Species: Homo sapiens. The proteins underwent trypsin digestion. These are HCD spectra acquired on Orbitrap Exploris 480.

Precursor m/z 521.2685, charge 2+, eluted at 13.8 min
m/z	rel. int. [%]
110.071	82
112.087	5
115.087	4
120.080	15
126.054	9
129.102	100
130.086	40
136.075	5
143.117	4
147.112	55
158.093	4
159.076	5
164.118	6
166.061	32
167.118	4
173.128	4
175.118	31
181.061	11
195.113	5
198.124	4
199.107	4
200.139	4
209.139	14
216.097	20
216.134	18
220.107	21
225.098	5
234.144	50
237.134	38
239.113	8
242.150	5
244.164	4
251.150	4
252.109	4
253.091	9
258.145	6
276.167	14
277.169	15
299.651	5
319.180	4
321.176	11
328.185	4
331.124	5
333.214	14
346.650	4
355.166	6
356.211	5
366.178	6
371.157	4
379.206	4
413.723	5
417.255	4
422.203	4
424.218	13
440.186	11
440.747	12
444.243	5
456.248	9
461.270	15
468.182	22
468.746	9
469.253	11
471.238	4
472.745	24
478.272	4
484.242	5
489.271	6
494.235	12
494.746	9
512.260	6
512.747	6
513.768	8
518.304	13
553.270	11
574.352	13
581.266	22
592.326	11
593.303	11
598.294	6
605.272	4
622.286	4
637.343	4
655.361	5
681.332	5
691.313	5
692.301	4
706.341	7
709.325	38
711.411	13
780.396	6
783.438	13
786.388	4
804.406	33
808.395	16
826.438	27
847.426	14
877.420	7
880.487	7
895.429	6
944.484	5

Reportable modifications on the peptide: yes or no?
None to report.

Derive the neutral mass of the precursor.
Evaluating 2 × (m/z − 1.00728) gives 1040.522 Da.

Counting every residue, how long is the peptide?
9 amino acid residues.

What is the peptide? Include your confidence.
{"SQDHIQVSK": "confident, 99%"}

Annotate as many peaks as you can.
imm(H) at 110.071 | y1-H2O at 129.102 | y1-NH3 at 130.086 | y1 at 147.112 | b2 at 216.097 | y2-H2O at 216.134 | int. DH-CO at 225.098 | y2 at 234.144 | int. IQ at 242.150 | int. HI at 251.150 | int. DH at 253.091 | b3 at 331.124 | y3 at 333.214 | b6-NH3²⁺ at 346.650 | b6²⁺ at 355.166 | y6²⁺ at 356.211 | int. DHI at 366.178 | int. HIQ at 379.206 | y7²⁺ at 413.723 | a4 at 440.186 | y4-NH3 at 444.243 | y4 at 461.270 | b4 at 468.182 | y8-H2O²⁺ at 468.746 | int. QDHI at 494.235 | prec-H2O²⁺ at 512.260 | a5 at 553.270 | y5 at 574.352 | b5 at 581.266 | a6 at 681.332 | b6-H2O at 691.313 | b6-NH3 at 692.301 | b6 at 709.325 | y6 at 711.411 | a7 at 780.396 | b7 at 808.395 | y7 at 826.438 | b8-H2O at 877.420 | b8 at 895.429

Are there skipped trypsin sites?
Count: 0.

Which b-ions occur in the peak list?
b2, b3, b4, b5, b6, b7 and b8.